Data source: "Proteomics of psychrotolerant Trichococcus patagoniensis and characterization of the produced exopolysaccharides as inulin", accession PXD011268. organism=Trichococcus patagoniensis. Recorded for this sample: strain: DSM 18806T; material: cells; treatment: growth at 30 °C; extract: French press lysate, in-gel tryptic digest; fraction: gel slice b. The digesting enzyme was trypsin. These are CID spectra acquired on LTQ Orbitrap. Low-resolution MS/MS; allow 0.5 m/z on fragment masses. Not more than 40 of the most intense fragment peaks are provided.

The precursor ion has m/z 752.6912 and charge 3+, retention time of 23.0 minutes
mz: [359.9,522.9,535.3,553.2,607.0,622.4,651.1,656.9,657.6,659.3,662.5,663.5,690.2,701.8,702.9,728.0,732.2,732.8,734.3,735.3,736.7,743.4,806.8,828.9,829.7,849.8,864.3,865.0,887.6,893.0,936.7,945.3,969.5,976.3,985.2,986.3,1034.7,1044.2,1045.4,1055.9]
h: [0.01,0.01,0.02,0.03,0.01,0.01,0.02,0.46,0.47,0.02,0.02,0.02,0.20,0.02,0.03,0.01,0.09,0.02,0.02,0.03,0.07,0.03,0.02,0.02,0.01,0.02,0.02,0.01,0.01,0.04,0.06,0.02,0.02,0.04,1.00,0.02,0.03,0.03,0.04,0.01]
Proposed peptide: GMVPSGASTGEHEAIELRDGDK
Est. probability: 90%
Not ruled out: -
Modifications: none
Theoretical neutral mass: 2255.0488 Da
Error: +1.3 ppm
Bond coverage: 5 of 21
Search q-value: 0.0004
Fragment assignments:
  553.2 y15³⁺
  690.2 y20³⁺
  893.0 y17²⁺
  936.7 y18²⁺
  985.2 y19²⁺
  1034.7 y20²⁺